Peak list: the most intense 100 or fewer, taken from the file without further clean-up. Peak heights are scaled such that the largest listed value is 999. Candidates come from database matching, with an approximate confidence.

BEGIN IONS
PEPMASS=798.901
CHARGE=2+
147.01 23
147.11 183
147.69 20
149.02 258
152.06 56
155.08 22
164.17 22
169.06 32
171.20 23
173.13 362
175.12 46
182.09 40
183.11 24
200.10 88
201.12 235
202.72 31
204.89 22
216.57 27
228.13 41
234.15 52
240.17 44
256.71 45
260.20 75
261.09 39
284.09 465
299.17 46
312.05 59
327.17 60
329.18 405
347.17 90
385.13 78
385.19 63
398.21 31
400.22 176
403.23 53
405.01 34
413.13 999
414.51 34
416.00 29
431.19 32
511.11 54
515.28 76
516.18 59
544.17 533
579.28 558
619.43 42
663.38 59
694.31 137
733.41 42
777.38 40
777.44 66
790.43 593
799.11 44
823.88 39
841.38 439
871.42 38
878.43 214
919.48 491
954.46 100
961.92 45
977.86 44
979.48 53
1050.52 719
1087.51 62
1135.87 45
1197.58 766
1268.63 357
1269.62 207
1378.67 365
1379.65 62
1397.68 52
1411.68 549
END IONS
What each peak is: [(147.11, "y1 +K"), (260.20, "y2 +L"), (733.41, "y7"), (790.43, "y8 +G"), (919.48, "y9 +E"), (1050.52, "y10 +M"), (1197.58, "y11 +F"), (1268.63, "y12 +A"), (201.12, "b2 +TV"), (329.18, "b3 +Q"), (400.22, "b4 +A"), (1378.67, "y13-H2O"), (1379.65, "y13-NH3"), (183.11, "b2-H2O"), (173.13, "a2"), (200.10, "internal QA"), (228.13, "internal VQ"), (261.09, "internal ME"), (299.17, "internal VQA"), (347.17, "internal QAF")]
Candidate peptides: {"TVQAFMEGSASEVLK": "99%"}
Calculated monoisotopic mass: 1595.7865 Da
Matched intensity: 45%
Bonds covered: 9 of 14
Protein match: Spermatogenesis-associated serine-rich protein 2 (Spats2, Q8K1N4)
Protein's organism: Mus musculus
Observed mass: 1595.787 Da
Stretches of unproven order: T1-V2, S9-V13

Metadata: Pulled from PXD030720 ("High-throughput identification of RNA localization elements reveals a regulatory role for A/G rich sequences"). The sample was obtained from Mus musculus. Desthiobiotinylated in vitro transcribed RNA probes on streptavidin beads incubated with differentiated CAD or N2a cell lysate; eluates TCA-precipitated, microwave-assisted trypsin digestion; nanoAcquity UPLC with Q Exactive, HCD; MaxQuant label-free. Sample conditions: material: RNA pull-down eluate from differentiated neuronal cell lysate; extract: desthiobiotinylated RNA affinity purification. The enzyme used for digestion was trypsin. Data were collected on Q Exactive HF. These are deconvoluted peaks, so an ion of higher charge, the precursor included, can appear at its 1+ m/z.